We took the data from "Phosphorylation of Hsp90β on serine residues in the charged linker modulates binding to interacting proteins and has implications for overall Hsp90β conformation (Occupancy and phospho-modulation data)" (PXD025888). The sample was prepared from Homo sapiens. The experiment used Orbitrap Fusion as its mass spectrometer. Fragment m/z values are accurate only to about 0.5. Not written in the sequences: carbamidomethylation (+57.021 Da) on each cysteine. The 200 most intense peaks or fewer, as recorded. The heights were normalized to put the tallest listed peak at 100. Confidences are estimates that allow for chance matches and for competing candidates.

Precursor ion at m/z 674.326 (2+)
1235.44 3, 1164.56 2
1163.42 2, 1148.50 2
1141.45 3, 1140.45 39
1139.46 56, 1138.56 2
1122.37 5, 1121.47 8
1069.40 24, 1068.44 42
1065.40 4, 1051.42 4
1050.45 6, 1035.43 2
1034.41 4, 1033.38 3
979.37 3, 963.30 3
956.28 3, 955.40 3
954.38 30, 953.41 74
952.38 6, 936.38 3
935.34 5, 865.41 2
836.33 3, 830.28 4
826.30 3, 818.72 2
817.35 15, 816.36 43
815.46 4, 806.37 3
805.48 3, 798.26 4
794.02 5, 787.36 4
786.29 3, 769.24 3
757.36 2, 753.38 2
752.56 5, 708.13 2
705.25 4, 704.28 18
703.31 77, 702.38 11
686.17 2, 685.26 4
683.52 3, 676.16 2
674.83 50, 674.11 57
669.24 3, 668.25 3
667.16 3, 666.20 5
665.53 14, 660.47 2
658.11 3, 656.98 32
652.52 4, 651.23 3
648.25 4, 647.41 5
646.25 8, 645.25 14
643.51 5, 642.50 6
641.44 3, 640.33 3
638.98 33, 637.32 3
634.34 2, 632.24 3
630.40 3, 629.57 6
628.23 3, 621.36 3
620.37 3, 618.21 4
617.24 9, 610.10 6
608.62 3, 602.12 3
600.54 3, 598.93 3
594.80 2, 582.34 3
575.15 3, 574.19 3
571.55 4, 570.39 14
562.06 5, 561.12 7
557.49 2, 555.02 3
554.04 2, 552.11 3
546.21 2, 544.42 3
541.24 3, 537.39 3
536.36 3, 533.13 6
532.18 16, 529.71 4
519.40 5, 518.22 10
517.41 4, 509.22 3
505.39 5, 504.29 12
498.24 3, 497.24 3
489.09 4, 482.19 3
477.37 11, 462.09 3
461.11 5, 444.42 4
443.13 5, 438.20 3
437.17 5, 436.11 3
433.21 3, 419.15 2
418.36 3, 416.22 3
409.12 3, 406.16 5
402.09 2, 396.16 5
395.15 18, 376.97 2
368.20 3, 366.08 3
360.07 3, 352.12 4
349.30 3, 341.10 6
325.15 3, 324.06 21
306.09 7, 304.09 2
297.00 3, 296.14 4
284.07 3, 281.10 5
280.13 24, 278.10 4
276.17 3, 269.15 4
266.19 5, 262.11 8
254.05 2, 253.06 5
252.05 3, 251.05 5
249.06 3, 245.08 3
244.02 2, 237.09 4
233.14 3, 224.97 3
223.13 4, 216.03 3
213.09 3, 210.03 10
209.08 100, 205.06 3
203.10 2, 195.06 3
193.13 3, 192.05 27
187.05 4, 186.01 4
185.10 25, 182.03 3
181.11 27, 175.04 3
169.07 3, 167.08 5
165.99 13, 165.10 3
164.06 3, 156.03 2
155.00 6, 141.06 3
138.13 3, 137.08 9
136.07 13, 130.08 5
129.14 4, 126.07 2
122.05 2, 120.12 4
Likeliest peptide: AHADHIGQGFER[Label:13C(6)15N(4)]
Confidence: very high
Modifications: a heavy SILAC label on R12
Molecular formula: C51[13C]6H84N16[15N]4O18
Theoretical neutral mass: 1346.6355 Da
Bonds covered: 11 of 11
Protein: Lysine-specific demethylase RSBN1L (RSBN1L, Q6PCB5)
Residues: 570-581
Species: Homo sapiens
Residues whose order the peaks leave open: none
Matched peaks:
  120.12 F immonium
  181.11 a2
  185.10 y1
  192.05 b2-NH3
  209.08 b2
  262.11 b3-H2O
  280.13 b3
  395.15 b4
  396.16 b4 M+1
  461.11 y3
  477.37 y8 2+
  504.29 a5
  518.22 y4
  532.18 b5
  533.13 b5 M+1
  570.39 y10 2+
  617.24 a6
  638.98 y11 2+
  645.25 b6
  646.25 y5
  647.41 y5 M+1
  665.53 precursor-H2O 2+
  702.38 b7
  703.31 y6
  704.28 y6 M+1
  816.36 y7
  817.35 y7 M+1
  830.28 b8
  953.41 y8
  954.38 y8 M+1
  1034.41 b10
  1035.43 b10 M+1
  1050.45 y9-H2O
  1068.44 y9
  1069.40 y9 M+1
  1121.47 y10-H2O
  1122.37 y10-H2O M+1
  1139.46 y10
  1140.45 y10 M+1
  1163.42 b11